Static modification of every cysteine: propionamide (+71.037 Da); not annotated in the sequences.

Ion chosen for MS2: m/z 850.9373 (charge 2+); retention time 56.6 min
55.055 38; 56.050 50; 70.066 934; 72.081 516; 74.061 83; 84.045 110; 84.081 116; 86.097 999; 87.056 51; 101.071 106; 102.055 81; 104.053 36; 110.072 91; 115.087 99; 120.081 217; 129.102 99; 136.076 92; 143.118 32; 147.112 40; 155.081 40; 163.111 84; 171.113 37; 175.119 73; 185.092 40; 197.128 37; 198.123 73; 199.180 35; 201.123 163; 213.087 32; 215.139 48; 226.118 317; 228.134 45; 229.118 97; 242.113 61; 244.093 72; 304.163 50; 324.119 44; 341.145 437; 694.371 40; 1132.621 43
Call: DLPQDPVELAMFGLR [probable]
Modified residues: none
Precursor error: -0.2 ppm
Explained intensity: 79%
Protein match: Evolutionarily conserved signaling intermediate in Toll pathway, mitochondrial (ECSIT, Q9BQ95)
Neutral mass: 1699.860 Da
Stretches of unproven order: D1-L2, P3-D5, P6-L9, A10-L14
Fragment annotation:
55.055 38 "unknown"; 56.050 50 "unknown"; 70.066 934 "Imm-P"; 72.081 516 "Imm-V"; 74.061 83 "unknown"; 84.045 110 "Imm-E-H2O"; 84.081 116 "unknown"; 86.097 999 "Imm-L/I"; 87.056 51 "unknown"; 101.071 106 "Imm-Q"; 102.055 81 "Imm-E"; 104.053 36 "Imm-M"; 110.072 91 "unknown"; 115.087 99 "unknown"; 120.081 217 "Imm-F"; 129.102 99 "unknown"; 136.076 92 "unknown"; 143.118 32 "int. GL-CO"; 147.112 40 "unknown"; 155.081 40 "unknown"; 163.111 84 "unknown"; 171.113 37 "int. GL"; 175.119 73 "y1"; 185.092 40 "int. DP-CO"; 197.128 37 "int. PV"; 198.123 73 "int. PQ-CO"; 199.180 35 "unknown"; 201.123 163 "a2"; 213.087 32 "int. DP"; 215.139 48 "unknown"; 226.118 317 "int. PQ"; 228.134 45 "unknown"; 229.118 97 "b2"; 242.113 61 "unknown"; 244.093 72 "int. QD"; 304.163 50 "unknown"; 324.119 44 "unknown"; 341.145 437 "int. PQD"; 694.371 40 "y6"; 1132.621 43 "y10"

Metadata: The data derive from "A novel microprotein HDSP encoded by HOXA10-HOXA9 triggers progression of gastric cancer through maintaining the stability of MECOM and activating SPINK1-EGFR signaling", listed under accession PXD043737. Taxon: Homo sapiens. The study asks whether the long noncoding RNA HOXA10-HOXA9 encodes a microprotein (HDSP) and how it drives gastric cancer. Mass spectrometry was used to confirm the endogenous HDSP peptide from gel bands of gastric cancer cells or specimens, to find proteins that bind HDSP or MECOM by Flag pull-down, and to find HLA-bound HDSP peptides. The peptides come from proteins digested with trypsin. How were the spectra acquired? On Q Exactive HF, using HCD.